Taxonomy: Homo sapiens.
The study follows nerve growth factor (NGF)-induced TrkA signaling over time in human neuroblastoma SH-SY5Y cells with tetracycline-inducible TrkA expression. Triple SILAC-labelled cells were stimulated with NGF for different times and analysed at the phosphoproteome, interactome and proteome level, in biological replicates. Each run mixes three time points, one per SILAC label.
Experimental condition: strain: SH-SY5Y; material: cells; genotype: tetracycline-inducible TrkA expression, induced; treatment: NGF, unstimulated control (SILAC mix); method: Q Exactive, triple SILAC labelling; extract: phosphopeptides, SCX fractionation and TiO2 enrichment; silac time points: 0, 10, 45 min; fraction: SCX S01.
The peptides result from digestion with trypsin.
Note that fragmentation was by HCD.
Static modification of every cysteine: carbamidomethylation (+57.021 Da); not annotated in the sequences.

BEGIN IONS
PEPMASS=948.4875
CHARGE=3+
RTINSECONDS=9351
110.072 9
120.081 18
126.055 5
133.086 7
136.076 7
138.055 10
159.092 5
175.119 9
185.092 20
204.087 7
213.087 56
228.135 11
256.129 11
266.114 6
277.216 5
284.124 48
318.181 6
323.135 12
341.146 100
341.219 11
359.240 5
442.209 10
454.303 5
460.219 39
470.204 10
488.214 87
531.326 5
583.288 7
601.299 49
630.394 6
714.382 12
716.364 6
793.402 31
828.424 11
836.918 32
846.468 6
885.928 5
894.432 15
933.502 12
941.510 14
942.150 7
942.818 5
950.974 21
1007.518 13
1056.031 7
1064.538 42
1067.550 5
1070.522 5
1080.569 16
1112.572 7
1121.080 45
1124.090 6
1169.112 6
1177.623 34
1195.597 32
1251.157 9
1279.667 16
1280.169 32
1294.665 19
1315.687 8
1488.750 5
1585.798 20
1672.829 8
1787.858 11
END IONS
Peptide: [+42.0106]-DGAGFLINLIDSPGHVDFSSEVTAALR, 0.90
Precursor mass error: +9.5 ppm; Explained intensity: 50%; Bonds covered: 20 of 26; Order taken from the database: D1-A3, G14-H15, S20-E21, T23-A24, A25-L26
Labelled peaks:
y_1 +R 175.119
y_3 +AL 359.240
y_5 +TA 531.326
y_6 +V 630.394
y_8 +SE 846.468
y_9 +S 933.502
y_10 +F 1080.569
y_11 +D 1195.597
y_12 +V 1294.665
y_14 +GH 1488.750
y_15 +P 1585.798
y_15++ 793.402
y_16 +S 1672.829
y_16++ 836.918
y_17 +D 1787.858
y_17++ 894.432
y_18++ +I 950.974
y_19++ +L 1007.518
y_20++ +N 1064.538
y_21++ +I 1121.080
y_22++ +L 1177.623
y_23++ +F 1251.157
y_24++ +G 1279.667
b_7 716.364
y_20-NH3++ 1056.031
y_21-NH3++ 1112.572
y_22-NH3++ 1169.112
int. SP 185.092
int. IN 228.135
int. GFL 318.181
int. LIN 341.219
int. LINL 454.303
Imm-H 110.072
Imm-F 120.081
y_24++ iso1 1280.169